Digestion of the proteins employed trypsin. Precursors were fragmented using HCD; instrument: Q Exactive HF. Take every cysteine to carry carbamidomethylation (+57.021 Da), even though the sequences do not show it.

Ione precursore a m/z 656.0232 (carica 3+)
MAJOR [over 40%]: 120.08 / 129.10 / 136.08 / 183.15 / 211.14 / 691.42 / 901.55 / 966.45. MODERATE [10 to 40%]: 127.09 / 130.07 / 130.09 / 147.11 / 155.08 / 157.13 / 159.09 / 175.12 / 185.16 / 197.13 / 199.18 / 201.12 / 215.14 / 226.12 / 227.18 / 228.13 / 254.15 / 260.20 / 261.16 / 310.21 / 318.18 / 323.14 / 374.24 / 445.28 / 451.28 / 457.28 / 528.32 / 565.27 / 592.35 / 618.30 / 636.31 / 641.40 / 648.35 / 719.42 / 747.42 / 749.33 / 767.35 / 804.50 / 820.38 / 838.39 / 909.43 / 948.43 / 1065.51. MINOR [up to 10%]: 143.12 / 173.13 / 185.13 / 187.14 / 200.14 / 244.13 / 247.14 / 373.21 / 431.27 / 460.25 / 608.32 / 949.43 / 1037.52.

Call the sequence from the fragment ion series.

Precursor at m/z 656.0232 and 3+, hence neutral mass 1965.048 Da.

y-ion ladder, read starting at the C-terminus, from H2O plus a proton (19.018):
y1 147.11: +128.09 = K
y2 261.16: +114.05 = N
y3 374.24: +113.08 = L/I
y4 445.28: +71.04 = A
y5 592.35: +147.07 = F
y6 691.42: +99.07 = V
y7 804.50: +113.08 = L/I
y8 901.55: +97.05 = P
From the final y ion to the whole peptide (MH+): 1064.51 = a gap (residues unknown)

b ions, from the N-terminus, starting at a proton (1.007):
b ion 565.27: +564.26 = a gap (residues unknown)
b ion 636.31: +71.04 = A
b ion 767.35: +131.04 = M
b ion 838.39: +71.04 = A
b ion 909.43: +71.04 = A
b ion 966.45: +57.02 = G
b ion 1065.51: +99.06 = V

Result: <564.26>AMAAGVPLVFALNK, incomplete where a mass is shown. L = Leu or Ile.

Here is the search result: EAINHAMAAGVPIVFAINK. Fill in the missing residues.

Gap 564.26 -> EAINH (564.266)
Its calculated mass is 1965.051 Da, and the precursor gives 1965.048.

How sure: confident
Annotation:
imm F	120.08
y1-H2O	129.10
y1-NH3	130.09
y1	147.11
int. AI-CO	157.13
int. PI-CO	183.15
int. AI	185.13
int. VP	197.13
int. IN-CO	200.14
int. PI	211.14
int. IN	228.13
y2-NH3	244.13
int. VF	247.14
int. GVP	254.15
y2	261.16
int. VPI	310.21
int. VFA	318.18
y3	374.24
int. IVFA	431.27
y4	445.28
y8²⁺	451.28
int. PIVF	457.28
int. PIVFA	528.32
b5	565.27
y5	592.35
a6	608.32
b6-H2O	618.30
b6	636.31
int. PIVFAI	641.40
y6	691.42
b7-H2O	749.33
b7	767.35
y7	804.50
b8-H2O	820.38
b8	838.39
y8	901.55
b9	909.43
b10-H2O	948.43
b10-NH3	949.43
b10	966.45
a11	1037.52
b11	1065.51